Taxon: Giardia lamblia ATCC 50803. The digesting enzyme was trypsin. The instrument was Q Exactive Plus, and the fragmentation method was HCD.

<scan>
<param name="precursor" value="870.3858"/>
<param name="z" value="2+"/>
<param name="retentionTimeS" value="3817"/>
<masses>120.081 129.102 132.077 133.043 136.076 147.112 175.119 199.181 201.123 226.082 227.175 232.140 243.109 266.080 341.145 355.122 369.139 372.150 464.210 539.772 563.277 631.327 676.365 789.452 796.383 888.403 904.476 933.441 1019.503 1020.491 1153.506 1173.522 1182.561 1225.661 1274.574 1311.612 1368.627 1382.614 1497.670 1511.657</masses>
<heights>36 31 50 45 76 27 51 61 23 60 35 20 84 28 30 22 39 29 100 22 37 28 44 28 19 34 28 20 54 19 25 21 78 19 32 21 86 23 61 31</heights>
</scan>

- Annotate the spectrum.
  m/z 175.119: y1+ +R
m/z 464.210: y4+ +SSD
m/z 563.277: y5+ +V
m/z 676.365: y6+ +L
m/z 789.452: y7+ +I
m/z 904.476: y8+ +D
m/z 1019.503: y9+ +D
m/z 1182.561: y10+ +Y
m/z 1311.612: y11+ +E
m/z 1368.627: y12+ +G
m/z 1497.670: y13+ +E
m/z 243.109: b2+ +NQ
m/z 372.150: b3+ +E
m/z 226.082: b2-NH3+
m/z 355.122: b3-NH3+
m/z 199.181: internal IL-CO
m/z 227.175: internal IL
m/z 136.076: Imm-Y

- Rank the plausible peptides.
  {"NQEGEYDDILVSSDR": 0.99}